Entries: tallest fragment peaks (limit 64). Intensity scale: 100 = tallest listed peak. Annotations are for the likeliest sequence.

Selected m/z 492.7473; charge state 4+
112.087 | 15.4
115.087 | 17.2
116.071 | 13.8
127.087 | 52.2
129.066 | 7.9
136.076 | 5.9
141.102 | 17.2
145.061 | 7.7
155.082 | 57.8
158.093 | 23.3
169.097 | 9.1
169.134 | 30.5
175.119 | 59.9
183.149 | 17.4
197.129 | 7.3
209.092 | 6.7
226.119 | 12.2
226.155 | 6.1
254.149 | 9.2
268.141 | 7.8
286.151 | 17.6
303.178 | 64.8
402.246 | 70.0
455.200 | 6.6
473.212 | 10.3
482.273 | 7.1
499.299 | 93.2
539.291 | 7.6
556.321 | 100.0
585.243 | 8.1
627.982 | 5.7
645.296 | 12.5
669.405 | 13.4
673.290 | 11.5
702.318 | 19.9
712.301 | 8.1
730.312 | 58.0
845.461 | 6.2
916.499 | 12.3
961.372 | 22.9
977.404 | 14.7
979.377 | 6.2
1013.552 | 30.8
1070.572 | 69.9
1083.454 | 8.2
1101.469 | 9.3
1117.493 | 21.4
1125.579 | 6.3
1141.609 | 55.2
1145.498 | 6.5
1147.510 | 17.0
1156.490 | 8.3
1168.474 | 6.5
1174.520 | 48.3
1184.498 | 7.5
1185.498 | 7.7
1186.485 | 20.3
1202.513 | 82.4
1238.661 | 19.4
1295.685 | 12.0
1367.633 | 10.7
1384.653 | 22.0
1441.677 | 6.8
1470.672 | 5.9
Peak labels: nothing assigned
Shortlist: no peptide assigned

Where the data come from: Source species: Equus caballus. Sample details: material: superficial digital flexor tendon fascicles; time: 0 days (not weight-bearing). Proteolysis: trypsin. The spectra were recorded on Q Exactive.